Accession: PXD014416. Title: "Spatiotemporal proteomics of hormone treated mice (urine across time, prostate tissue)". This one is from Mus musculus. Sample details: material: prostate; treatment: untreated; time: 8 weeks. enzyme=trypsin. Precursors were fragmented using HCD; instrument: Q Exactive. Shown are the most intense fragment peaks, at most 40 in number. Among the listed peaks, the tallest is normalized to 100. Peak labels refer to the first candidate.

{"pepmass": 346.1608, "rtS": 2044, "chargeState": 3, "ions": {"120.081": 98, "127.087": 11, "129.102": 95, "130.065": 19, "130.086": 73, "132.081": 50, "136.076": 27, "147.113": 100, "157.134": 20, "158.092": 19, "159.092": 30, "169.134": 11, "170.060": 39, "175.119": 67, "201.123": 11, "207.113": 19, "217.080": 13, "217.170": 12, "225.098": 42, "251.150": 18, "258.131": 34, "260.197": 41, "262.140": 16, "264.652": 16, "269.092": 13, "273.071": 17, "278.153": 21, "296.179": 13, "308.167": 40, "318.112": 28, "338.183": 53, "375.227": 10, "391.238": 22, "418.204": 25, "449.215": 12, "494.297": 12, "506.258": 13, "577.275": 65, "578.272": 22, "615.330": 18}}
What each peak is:
| m/z | ion |
|---|---|
| 147.113 | y1 +K |
| 278.153 | y2 +M |
| 391.238 | y3 +L |
| 264.652 | y4++ +H |
| 615.330 | y5 +S |
| 308.167 | y5++ |
| 129.102 | y1-H2O |
| 130.086 | y1-NH3 |
| 338.183 | SHL internal |
| 120.081 | immonium F |
Interpretation: NC[+57.0215]FSHLMK
How sure: 99%
Modifications: carbamidomethylation on C2 | Molecular formula: C44H69N13O12S2 | Calculated mass: 1035.4630 Da | Backbone bonds with an ion: 5 of 7 | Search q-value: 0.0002 | Protein match: Mannose-6-phosphate isomerase (Mpi, Q924M7) | Residues: 196-203 | Taxon: Mus musculus | Measured neutral mass: 1035.461 Da | Residues the ladder does not order: N1-F3